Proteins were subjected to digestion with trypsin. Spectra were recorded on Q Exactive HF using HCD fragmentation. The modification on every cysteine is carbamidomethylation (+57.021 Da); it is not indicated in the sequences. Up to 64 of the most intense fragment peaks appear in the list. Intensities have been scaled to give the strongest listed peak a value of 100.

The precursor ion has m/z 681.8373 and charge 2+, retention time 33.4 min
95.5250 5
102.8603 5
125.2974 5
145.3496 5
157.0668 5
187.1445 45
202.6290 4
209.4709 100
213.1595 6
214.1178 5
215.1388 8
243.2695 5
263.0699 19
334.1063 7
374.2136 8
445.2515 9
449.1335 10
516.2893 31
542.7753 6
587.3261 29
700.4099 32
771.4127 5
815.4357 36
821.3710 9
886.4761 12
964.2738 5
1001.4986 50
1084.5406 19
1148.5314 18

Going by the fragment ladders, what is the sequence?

The precursor, m/z 681.8373 with charge state 2+, has neutral mass 1361.660 Da.

y ions, from the C-terminus, starting at water plus a proton (19.018):
y(n) 374.2136: +355.1958 = a gap (residues unknown)
y(n) 445.2515: +71.0379 = A
y(n) 516.2893: +71.0378 = A
y(n) 587.3261: +71.0368 = A
y(n) 700.4099: +113.0838 = L/I
y(n) 815.4357: +115.0258 = D
y(n) 886.4761: +71.0404 = A
y(n) 1001.4986: +115.0225 = D
y(n) 1148.5314: +147.0328 = M(+15.99)
Going from the last y ion to the whole peptide (MH+): 214.14 = a gap, perhaps L/I + T

Sequence with mass gaps: <gap 214.14>M[+15.9949]DADLAAA<gap 355.1958>. L is written for L/I.

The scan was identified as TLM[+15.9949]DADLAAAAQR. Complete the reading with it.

TL accounts for the 214.14 gap (calc. 214.132).
AQR accounts for the 355.1958 gap (calc. 355.197).
Its calculated mass is 1361.661 Da, and the precursor gives 1361.660.

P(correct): 99%
Peak assignments: 374.2136 (y3), 445.2515 (y4), 516.2893 (y5), 587.3261 (y6), 700.4099 (y7), 815.4357 (y8), 886.4761 (y9), 1001.4986 (y10), 1148.5314 (y11), 215.1388 (b2), 1084.5406 (y11-CH4SO), 187.1445 (a2), 214.1178 (int. AAA), 263.0699 (int. M[+15.9949]D), 334.1063 (int. M[+15.9949]DA), 449.1335 (int. M[+15.9949]DAD)